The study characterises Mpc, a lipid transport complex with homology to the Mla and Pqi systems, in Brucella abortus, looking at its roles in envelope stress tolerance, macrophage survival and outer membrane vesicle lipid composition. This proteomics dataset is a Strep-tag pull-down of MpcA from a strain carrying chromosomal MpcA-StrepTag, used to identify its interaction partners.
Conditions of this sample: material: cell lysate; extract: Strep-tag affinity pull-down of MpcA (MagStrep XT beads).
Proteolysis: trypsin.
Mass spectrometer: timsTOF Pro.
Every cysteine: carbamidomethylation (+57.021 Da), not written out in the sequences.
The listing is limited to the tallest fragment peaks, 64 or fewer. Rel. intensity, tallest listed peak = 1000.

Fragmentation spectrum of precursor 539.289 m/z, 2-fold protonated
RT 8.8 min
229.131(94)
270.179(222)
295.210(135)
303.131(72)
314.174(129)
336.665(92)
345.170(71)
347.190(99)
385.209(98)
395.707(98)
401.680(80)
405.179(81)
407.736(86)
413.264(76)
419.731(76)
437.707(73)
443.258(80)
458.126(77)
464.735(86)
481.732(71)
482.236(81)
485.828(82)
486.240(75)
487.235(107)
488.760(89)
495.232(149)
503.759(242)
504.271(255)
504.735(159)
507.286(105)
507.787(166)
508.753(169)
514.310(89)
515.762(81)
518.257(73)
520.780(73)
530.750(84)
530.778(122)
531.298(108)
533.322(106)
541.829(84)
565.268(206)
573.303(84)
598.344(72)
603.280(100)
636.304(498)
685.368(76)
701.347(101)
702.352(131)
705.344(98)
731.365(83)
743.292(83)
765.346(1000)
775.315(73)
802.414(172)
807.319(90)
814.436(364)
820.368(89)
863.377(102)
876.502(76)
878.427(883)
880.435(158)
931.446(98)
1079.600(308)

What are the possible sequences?
AKLEAAM[+15.9949]AEK
Certainty: 90%
Could also be: none

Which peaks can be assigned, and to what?
765.346 -> y_7+; 878.427 -> y_8+; 636.304 -> y_6+; 503.759 -> y_9++; 565.268 -> y_5+; 802.414 -> b_8+; 295.210 -> b_3-H2O+; 530.778 -> precursor-NH3++; 507.286 -> precursor-CH4SO++; 701.347 -> y_7-CH4SO+; 347.190 -> y_3+; 385.209 -> int LEAA; 931.446 -> b_9+; 731.365 -> b_7+

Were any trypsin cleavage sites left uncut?
1 left uncut: after K2.

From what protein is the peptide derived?
Nucleoid-associated protein BruAb1_0033 (BruAb1_0033, Q57FY1), residues 80 to 89.

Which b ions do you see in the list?
b7, b8 and b9.